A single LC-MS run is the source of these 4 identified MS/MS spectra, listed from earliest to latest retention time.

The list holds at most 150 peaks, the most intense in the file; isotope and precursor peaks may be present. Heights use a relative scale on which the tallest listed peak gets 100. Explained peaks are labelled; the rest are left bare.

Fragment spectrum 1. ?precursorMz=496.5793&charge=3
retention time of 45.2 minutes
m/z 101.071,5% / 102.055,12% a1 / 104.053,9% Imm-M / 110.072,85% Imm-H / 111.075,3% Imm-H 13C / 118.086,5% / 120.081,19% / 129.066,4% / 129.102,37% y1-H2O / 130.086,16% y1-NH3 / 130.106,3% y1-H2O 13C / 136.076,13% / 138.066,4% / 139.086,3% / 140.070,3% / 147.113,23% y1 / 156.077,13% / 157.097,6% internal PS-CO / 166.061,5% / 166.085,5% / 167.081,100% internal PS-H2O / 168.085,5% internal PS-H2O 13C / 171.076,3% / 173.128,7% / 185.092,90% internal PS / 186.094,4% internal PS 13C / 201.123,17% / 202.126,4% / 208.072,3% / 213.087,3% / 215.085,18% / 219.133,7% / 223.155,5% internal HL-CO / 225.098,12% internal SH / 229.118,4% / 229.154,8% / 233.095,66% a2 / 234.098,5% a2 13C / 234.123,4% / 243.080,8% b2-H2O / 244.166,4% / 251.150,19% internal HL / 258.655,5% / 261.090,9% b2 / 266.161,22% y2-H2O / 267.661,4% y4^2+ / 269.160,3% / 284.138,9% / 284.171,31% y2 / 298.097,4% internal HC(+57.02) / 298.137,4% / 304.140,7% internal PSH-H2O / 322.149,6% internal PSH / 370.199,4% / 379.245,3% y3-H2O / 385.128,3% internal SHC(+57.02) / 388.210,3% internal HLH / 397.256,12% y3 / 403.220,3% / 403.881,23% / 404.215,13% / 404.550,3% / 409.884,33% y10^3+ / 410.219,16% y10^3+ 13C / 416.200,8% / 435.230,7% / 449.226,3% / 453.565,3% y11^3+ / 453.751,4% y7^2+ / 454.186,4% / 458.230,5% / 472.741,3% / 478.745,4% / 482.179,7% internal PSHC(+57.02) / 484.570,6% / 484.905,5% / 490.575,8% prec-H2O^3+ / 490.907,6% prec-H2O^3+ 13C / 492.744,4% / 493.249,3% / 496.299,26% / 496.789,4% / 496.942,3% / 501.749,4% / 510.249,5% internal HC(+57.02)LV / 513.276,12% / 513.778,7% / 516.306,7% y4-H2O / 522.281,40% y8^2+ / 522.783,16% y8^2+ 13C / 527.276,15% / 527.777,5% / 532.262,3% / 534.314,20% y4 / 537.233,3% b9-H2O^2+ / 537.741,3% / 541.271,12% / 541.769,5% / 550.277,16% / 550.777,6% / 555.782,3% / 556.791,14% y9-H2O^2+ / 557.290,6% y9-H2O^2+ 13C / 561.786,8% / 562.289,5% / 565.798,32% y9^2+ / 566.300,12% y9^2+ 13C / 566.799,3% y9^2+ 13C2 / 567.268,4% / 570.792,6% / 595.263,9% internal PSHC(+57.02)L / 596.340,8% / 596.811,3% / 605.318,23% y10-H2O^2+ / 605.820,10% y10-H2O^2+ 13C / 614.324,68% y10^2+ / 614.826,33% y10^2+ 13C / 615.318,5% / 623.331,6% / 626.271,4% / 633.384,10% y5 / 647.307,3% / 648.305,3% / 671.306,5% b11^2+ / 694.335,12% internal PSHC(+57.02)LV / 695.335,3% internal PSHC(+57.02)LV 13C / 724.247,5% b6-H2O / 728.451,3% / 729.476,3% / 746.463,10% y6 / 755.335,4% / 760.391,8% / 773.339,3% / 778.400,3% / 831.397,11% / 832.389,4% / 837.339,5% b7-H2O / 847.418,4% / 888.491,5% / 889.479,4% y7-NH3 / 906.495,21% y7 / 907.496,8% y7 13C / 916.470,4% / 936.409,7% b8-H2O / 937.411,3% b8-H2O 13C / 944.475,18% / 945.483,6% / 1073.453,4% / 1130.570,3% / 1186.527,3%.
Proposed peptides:
#1 EMPSHC(+57.02)LVHLHK	almost certain, 99%
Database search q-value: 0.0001 | Residues the ladder does not order: none

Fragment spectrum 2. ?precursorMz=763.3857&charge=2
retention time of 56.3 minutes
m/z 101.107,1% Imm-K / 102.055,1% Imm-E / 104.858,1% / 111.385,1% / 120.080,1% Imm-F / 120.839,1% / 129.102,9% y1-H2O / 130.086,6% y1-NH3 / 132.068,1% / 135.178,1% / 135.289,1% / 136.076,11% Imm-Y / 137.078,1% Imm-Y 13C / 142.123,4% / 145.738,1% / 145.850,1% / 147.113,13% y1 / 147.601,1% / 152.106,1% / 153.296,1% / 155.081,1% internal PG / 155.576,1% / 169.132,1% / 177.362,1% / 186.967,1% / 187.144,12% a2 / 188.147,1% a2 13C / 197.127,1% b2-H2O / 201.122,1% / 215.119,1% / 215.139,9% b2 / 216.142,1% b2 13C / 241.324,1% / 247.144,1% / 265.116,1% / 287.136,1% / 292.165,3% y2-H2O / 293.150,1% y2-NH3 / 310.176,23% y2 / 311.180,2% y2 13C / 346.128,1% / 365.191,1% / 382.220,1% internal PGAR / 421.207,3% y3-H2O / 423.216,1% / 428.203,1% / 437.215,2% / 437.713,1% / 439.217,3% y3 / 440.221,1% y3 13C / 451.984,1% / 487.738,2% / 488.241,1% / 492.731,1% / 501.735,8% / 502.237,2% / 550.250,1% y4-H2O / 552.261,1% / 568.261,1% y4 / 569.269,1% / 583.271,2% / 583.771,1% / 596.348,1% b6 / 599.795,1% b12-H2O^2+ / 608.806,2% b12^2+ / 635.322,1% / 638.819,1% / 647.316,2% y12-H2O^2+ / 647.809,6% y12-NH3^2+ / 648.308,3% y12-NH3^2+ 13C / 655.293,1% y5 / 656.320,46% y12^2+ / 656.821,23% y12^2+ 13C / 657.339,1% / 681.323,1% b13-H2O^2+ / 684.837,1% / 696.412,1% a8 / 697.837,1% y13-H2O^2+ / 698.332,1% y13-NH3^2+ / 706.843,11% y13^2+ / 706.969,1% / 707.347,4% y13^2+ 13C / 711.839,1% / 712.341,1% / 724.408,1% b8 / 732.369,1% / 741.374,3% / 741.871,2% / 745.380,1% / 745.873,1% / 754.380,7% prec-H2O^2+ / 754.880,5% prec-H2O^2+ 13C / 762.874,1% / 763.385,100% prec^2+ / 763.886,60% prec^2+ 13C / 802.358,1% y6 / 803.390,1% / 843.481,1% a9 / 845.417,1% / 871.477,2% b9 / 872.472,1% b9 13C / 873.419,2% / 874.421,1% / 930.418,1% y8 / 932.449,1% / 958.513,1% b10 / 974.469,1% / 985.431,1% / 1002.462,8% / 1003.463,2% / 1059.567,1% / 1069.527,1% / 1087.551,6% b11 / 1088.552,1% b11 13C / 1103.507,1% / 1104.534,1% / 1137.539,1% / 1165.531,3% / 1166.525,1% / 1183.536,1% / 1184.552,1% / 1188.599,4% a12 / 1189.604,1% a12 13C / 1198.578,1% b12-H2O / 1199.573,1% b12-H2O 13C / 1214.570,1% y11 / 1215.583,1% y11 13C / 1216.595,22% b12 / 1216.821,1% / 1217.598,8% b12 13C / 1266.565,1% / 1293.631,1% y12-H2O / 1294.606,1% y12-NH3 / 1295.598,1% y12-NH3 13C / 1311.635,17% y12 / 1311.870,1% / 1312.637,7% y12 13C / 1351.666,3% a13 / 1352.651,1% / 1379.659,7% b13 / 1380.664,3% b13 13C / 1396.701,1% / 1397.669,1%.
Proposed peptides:
#1 ITPGARGAFSEEYK	almost certain, 99%
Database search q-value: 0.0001 | Residues the ladder does not order: G4-R6, G7-A8

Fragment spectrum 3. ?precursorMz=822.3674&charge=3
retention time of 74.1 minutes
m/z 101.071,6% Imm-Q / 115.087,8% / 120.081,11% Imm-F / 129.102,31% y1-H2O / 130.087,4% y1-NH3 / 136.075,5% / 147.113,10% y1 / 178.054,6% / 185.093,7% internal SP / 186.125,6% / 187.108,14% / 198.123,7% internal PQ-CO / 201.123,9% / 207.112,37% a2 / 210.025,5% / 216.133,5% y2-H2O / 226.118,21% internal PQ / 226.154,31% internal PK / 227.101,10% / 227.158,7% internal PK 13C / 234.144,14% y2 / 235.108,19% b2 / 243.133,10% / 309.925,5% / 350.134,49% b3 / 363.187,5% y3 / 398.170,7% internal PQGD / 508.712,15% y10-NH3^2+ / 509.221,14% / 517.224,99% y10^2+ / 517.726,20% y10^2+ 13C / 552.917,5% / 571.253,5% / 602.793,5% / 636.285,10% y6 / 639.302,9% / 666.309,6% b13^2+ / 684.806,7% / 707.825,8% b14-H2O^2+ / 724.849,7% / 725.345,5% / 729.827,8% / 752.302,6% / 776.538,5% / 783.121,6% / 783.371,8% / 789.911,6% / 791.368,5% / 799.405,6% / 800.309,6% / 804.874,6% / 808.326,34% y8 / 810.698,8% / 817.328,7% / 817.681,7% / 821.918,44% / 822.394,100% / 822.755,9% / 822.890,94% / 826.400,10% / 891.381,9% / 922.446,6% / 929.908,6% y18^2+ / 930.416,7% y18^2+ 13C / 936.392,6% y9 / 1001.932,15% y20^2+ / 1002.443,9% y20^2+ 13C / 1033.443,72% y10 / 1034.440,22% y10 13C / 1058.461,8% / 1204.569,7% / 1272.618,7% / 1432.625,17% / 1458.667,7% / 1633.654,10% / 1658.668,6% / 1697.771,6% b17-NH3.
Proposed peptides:
#1 SFDLGSPKPGDETTPQGDSADESK	almost certain, 99%
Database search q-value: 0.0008 | Residues the ladder does not order: S1-F2, G5-S6, P7-T13, G17-D18, S19-D21

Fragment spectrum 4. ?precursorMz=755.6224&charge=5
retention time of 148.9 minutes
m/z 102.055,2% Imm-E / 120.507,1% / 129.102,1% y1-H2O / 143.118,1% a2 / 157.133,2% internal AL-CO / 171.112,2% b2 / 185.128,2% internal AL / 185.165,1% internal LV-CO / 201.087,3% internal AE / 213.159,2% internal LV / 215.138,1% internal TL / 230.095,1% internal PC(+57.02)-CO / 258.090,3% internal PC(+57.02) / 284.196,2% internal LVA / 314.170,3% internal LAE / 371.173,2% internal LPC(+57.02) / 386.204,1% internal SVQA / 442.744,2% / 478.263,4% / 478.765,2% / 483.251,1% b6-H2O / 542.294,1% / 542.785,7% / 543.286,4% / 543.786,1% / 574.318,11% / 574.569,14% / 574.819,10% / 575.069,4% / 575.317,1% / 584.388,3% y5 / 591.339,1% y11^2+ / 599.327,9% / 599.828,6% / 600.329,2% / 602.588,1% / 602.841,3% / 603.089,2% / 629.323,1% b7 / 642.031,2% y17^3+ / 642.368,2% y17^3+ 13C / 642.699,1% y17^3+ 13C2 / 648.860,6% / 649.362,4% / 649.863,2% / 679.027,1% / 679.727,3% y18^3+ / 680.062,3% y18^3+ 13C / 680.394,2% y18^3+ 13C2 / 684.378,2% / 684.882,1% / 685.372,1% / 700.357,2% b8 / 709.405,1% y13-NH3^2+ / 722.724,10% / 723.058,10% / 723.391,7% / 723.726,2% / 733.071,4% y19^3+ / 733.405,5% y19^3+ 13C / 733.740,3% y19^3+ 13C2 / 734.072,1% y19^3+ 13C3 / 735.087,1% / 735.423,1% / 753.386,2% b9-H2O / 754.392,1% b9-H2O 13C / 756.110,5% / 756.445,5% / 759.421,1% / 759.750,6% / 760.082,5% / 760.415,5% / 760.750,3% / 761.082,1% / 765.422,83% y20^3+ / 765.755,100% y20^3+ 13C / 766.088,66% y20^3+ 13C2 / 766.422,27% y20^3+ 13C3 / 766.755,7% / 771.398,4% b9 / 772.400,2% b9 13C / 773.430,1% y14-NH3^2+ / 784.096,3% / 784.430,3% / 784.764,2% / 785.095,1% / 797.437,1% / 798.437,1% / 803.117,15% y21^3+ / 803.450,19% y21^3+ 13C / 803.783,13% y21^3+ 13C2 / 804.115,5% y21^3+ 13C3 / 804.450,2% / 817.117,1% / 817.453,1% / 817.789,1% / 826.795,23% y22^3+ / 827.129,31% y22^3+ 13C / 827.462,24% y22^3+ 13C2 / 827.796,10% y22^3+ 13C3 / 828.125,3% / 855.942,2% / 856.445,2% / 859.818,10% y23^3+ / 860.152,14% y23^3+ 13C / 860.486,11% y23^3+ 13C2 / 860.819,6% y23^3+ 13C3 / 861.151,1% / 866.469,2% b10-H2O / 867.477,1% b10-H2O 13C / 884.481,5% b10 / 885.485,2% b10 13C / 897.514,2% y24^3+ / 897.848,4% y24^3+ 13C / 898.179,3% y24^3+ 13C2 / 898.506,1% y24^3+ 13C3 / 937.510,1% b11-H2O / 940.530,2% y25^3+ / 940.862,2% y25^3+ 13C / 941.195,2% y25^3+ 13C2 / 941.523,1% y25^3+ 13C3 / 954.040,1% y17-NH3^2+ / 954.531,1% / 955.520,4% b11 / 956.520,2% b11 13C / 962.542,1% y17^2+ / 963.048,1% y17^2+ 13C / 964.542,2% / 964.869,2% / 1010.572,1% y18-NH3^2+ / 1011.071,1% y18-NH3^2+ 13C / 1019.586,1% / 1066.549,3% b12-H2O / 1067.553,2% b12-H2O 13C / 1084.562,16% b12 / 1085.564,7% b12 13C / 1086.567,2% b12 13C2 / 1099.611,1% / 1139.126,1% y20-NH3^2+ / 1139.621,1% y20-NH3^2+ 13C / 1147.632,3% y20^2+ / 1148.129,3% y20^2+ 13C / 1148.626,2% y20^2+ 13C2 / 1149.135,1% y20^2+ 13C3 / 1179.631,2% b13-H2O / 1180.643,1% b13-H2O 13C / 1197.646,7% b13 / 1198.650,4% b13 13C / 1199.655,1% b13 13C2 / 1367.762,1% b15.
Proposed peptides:
#1 LGSGSVQAALAELVALPC(+57.02)LFTLQPRPSAARDAPRIK	highly likely, 90%
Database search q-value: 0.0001 | Residues the ladder does not order: L1-G2, S3-Q7, F20-R25, P26-D31, A32-K36

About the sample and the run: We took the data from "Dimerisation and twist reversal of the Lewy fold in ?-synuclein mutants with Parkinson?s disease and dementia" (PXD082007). The sample material stems from Homo sapiens. The sample: material: brain; extract: sarkosyl-insoluble fraction; method: label-free LC-MS/MS, Q Exactive Plus. The protease used was trypsin. Fragment ions were generated by HCD.